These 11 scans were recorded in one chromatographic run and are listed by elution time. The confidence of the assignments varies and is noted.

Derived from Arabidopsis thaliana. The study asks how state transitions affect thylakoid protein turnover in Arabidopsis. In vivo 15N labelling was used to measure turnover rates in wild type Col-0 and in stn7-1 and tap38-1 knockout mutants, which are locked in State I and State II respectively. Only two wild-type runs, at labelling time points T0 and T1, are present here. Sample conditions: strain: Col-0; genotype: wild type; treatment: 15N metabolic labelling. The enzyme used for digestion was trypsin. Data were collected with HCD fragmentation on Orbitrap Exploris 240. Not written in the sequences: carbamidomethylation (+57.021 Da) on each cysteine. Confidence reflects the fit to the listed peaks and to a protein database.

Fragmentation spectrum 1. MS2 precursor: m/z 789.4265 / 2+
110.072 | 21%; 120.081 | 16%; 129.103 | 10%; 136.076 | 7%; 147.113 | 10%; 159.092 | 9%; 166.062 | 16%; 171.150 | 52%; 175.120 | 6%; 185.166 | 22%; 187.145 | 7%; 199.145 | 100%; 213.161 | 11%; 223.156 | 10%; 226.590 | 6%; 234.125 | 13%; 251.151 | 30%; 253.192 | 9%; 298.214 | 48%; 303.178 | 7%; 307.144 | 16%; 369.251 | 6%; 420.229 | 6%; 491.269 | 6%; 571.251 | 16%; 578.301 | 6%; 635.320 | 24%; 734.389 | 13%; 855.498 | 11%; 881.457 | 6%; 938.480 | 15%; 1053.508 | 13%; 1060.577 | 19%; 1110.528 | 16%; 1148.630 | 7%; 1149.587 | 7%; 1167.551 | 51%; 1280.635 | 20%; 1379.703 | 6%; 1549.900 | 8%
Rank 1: VVVLGGN[+0.9840]GFVGSAICK (0.99)
Error: +6.4 ppm; Share of listed intensity explained: 69%; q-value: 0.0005; Precursor neutral mass: 1576.838 Da
Interpreted peaks: 120.081 (immonium F), 129.103 (y1-H2O), 147.113 (y1), 171.150 (a2), 185.166 (internal VL-CO), 199.145 (b2), 213.161 (internal VL), 298.214 (b3), 307.144 (y2), 369.251 (internal VVLG), 420.229 (y3), 491.269 (y4), 578.301 (y5), 635.320 (y6), 734.389 (y7), 881.457 (y8), 938.480 (y9), 1053.508 (y10), 1110.528 (y11), 1167.551 (y12), 1280.635 (y13), 1379.703 (y14)

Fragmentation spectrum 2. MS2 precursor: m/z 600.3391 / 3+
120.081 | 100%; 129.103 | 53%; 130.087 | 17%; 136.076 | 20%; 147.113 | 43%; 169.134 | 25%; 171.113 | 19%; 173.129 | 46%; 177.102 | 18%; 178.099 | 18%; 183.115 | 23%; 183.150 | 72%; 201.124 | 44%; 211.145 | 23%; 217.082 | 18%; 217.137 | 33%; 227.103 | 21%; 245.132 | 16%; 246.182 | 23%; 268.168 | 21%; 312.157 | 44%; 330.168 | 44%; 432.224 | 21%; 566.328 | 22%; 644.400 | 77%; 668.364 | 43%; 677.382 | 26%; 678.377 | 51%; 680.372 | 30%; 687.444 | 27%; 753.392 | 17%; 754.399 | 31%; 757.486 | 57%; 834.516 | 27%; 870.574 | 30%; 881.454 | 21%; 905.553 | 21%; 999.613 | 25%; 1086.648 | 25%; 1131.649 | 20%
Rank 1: PLGLATDPEAFAELKVK (0.99)
Error: +4.3 ppm; Share of listed intensity explained: 39%; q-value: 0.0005; Precursor neutral mass: 1797.995 Da
Interpreted peaks: 120.081 (immonium F), 129.103 (y1-H2O), 130.087 (y1-NH3), 147.113 (y1), 183.150 (a2), 211.145 (b2), 246.182 (y2), 268.168 (b3), 566.328 (y10 2+), 668.364 (b7), 687.444 (y6), 834.516 (y7), 905.553 (y8), 1131.649 (y10)

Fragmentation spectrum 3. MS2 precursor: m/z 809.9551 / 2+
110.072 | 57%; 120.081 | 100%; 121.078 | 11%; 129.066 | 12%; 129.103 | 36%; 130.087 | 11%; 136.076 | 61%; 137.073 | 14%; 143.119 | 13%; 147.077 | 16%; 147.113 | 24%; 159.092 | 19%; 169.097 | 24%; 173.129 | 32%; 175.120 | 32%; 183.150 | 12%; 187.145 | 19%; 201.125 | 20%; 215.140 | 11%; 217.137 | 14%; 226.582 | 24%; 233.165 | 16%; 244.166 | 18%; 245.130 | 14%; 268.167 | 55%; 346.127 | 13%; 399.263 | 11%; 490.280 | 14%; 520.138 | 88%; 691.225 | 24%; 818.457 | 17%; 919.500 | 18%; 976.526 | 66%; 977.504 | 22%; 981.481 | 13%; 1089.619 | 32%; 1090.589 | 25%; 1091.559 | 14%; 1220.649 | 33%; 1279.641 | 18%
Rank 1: ATIIMLGTGTGIAPFR (0.90)
Error: +2.7 ppm; Share of listed intensity explained: 35%; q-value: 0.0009; Precursor neutral mass: 1617.896 Da
Interpreted peaks: 120.081 (immonium F), 175.120 (y1), 268.167 (b3-H2O), 399.263 (b4), 490.280 (y4), 818.457 (y8), 919.500 (y9), 976.526 (y10), 1089.619 (y11), 1220.649 (y12)

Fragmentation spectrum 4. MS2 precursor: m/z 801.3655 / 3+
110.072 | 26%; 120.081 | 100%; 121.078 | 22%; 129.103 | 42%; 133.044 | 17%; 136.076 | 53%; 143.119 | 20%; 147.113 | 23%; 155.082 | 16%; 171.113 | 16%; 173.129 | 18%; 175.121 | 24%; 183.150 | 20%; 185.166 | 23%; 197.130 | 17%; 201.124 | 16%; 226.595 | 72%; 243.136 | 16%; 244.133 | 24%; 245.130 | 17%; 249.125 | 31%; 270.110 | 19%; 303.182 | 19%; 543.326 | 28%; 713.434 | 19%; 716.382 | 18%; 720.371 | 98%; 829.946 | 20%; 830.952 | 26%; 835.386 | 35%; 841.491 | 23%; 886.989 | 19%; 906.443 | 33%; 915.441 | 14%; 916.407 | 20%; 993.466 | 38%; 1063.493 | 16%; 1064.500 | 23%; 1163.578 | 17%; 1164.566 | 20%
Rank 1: EFPGDYGWDTAGLSADPETFAR (0.90)
Error: +10.3 ppm; Share of listed intensity explained: 41%; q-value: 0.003; Precursor neutral mass: 2401.075 Da
Interpreted peaks: 120.081 (immonium F), 136.076 (immonium Y), 175.121 (y1), 249.125 (a2), 270.110 (internal PGD), 720.371 (y6), 835.386 (y7), 906.443 (y8), 993.466 (y9), 1063.493 (y20 2+), 1163.578 (y11)

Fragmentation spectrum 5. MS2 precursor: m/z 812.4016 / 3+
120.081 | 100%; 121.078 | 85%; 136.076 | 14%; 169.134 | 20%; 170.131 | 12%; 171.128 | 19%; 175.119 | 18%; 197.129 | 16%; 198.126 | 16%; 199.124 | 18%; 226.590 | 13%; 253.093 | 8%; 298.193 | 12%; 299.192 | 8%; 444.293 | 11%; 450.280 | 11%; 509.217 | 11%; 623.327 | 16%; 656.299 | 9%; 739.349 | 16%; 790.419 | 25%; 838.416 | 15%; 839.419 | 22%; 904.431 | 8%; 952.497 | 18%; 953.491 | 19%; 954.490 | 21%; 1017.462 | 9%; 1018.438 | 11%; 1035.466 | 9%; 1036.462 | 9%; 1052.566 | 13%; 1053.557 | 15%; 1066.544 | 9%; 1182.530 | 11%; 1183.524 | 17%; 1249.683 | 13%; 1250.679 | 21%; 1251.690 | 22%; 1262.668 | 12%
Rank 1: RM[+15.9949]PTFFETFPVVLVDGDGIVR + an aluminium ion in place of three protons (+23.958 Da) (site open) (0.35); none of these (0.65)
Precursor neutral mass: 2434.183 Da
Interpreted peaks: 120.081 (immonium F), 175.119 (y1), 444.293 (y4), 623.327 (y12-NH3 2+), 1066.544 (y10), 1262.668 (y12)

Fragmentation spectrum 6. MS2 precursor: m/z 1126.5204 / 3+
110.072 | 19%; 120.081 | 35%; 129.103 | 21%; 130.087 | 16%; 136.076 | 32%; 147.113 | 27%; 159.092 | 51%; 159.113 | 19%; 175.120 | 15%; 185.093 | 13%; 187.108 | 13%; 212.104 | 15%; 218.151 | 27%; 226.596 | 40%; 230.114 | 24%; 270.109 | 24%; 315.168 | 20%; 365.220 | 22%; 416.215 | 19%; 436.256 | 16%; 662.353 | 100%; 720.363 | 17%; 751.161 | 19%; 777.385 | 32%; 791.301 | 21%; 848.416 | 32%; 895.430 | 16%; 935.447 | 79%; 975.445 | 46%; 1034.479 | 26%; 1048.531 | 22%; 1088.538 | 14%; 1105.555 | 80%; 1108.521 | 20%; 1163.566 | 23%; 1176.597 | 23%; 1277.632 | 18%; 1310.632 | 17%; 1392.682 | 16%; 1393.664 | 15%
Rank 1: SVQTPSYLTGEFPGDYGWDTAGLSADPEAFAK (0.99)
Error: -0.5 ppm; Share of listed intensity explained: 80%; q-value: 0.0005; Protein match: Chlorophyll a-b binding protein 3, chloroplastic (LHCB3, Q9S7M0); Location: 60-91; Precursor neutral mass: 3376.539 Da
Interpreted peaks: 120.081 (immonium F), 129.103 (y1-H2O), 130.087 (y1-NH3), 136.076 (immonium Y), 147.113 (y1), 159.092 (immonium W), 159.113 (a2), 185.093 (internal PS), 187.108 (b2), 212.104 (internal QT-H2O), 218.151 (y2), 230.114 (internal QT), 270.109 (internal PGD), 315.168 (b3), 365.220 (y3), 416.215 (b4), 436.256 (y4), 662.353 (y6), 777.385 (y7), 848.416 (y8), 935.447 (y9), 1034.479 (y20 2+), 1048.531 (y10), 1088.538 (y11-NH3), 1105.555 (y11), 1163.566 (b11), 1176.597 (y12), 1277.632 (y13), 1310.632 (b12), 1392.682 (y14)

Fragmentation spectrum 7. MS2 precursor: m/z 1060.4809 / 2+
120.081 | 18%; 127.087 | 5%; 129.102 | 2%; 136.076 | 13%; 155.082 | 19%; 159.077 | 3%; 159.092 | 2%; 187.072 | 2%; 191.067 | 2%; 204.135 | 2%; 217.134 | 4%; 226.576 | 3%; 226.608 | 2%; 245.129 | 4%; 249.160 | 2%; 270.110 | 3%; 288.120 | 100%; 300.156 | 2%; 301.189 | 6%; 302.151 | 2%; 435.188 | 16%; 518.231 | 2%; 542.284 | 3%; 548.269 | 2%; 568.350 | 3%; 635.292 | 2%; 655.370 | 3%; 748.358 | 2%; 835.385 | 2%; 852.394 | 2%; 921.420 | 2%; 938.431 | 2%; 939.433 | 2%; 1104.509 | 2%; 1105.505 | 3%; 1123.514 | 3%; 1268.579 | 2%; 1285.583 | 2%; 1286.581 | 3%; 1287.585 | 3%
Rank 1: YLGPFSGESPSYLTGEFPGD (0.90)
Error: +2.4 ppm; Share of listed intensity explained: 82%; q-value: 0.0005; Precursor neutral mass: 2118.947 Da
Interpreted peaks: 120.081 (immonium F), 127.087 (internal GP-CO), 136.076 (immonium Y), 155.082 (internal GP), 159.077 (internal TG), 187.072 (internal GE), 191.067 (y2), 217.134 (internal PF-CO), 245.129 (internal PF), 249.160 (a2), 270.110 (y3-H2O), 288.120 (y3), 302.151 (internal GPF), 435.188 (y4), 835.385 (y8), 938.431 (b9), 939.433 (b9 iso1), 1104.509 (b11-H2O), 1285.583 (b12), 1286.581 (b12 iso1), 1287.585 (b12 iso2)

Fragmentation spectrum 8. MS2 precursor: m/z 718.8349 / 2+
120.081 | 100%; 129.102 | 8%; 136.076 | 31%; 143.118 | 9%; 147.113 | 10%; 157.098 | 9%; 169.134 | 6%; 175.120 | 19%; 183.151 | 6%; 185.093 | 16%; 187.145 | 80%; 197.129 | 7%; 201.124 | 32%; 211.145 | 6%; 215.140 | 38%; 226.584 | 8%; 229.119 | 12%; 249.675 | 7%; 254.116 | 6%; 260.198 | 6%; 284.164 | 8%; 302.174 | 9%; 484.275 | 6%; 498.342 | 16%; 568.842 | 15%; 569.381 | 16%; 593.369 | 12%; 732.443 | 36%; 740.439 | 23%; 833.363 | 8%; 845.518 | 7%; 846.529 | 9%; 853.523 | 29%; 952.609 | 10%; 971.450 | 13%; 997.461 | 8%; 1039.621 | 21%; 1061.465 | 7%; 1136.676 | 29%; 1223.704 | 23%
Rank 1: DLFDIM[+15.9949]D[-18.0106]DWLR (0.20); DLFDIM[+15.9949]DD[-18.0106]WLR (0.20); none of these (0.60)
Too few site-determining ions to place the modification firmly.
Precursor neutral mass: 1435.655 Da
Interpreted peaks (best match): 120.081 (immonium F), 175.120 (y1), 201.124 (a2), 229.119 (b2), 833.363 (y6), 1061.465 (y8)

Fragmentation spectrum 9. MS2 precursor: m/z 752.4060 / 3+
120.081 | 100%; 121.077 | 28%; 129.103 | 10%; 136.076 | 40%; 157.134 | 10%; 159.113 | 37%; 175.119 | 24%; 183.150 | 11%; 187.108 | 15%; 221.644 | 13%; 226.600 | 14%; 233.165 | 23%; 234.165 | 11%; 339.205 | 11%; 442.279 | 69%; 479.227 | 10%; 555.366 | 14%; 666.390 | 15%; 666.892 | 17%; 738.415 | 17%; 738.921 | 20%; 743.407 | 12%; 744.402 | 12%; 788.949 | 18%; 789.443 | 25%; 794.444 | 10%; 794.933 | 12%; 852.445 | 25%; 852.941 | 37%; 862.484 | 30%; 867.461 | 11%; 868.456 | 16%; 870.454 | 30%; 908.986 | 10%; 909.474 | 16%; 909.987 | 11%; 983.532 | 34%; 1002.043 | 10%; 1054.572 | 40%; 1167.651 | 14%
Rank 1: SVYEPLQTGLIAID[-18.0106]SMIPIGR (0.30); SVYEPLQTGLIAIDS[-18.0106]MIPIGR (0.05); none of these (0.65)
Too few site-determining ions to place the modification firmly.
Precursor neutral mass: 2254.196 Da
Interpreted peaks (best match): 136.076 (immonium Y), 159.113 (a2), 175.119 (y1), 187.108 (b2), 221.644 (y4 2+), 339.205 (internal PLQ), 442.279 (y4), 555.366 (y5), 852.445 (y8-H2O), 870.454 (y8), 983.532 (y9), 1054.572 (y10), 1167.651 (y11)

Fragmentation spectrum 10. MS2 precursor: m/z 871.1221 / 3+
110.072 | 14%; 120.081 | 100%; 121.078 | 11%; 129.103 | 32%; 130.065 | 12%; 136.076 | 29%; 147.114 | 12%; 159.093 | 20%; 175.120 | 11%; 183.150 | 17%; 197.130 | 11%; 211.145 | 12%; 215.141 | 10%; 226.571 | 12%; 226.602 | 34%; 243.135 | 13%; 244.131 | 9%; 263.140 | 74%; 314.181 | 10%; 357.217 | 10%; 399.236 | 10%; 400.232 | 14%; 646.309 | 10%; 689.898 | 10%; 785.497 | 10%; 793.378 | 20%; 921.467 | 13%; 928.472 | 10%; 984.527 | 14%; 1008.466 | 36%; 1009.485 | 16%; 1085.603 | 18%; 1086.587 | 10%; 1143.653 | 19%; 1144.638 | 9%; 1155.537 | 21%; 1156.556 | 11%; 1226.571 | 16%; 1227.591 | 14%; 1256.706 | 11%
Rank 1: LKLELAQFAELEAFSQFSSDLD[-18.0106]K (0.40); none of these (0.60)
Precursor neutral mass: 2610.344 Da
Interpreted peaks: 120.081 (immonium F), 129.103 (y1-H2O), 147.114 (y1), 244.131 (y2), 357.217 (y3), 646.309 (y6), 793.378 (y7), 1008.466 (y9), 1143.653 (b10), 1155.537 (y10), 1226.571 (y11)

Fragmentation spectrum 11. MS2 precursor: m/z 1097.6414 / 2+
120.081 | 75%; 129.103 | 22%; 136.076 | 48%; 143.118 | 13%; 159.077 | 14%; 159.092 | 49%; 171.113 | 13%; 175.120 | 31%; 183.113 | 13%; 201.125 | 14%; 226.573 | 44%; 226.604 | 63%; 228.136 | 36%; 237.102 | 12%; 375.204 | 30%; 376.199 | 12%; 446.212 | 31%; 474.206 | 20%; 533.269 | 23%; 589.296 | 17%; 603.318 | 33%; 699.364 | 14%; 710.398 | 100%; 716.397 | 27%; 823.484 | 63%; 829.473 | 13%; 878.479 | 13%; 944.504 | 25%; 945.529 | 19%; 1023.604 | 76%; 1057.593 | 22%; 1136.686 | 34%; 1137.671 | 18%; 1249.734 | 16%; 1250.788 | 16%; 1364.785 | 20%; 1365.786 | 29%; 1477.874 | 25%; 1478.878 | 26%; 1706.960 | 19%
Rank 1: INFIDIIDLISIIPNPINR isolated at M+1 (0.99)
Share of listed intensity explained: 60%; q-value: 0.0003; Precursor neutral mass: 2193.268 Da (M+1 peak)
Interpreted peaks: 120.081 (immonium F), 175.120 (y1), 183.113 (internal IS-H2O), 201.125 (internal IS), 228.136 (b2), 375.204 (b3), 603.318 (b5), 699.364 (b6-NH3), 710.398 (y6), 716.397 (b6), 823.484 (y7), 829.473 (b7), 944.504 (b8), 1023.604 (y9), 1057.593 (b9), 1136.686 (y10), 1364.785 (y12), 1365.786 (y12 iso1), 1477.874 (y13), 1478.878 (y13 iso1)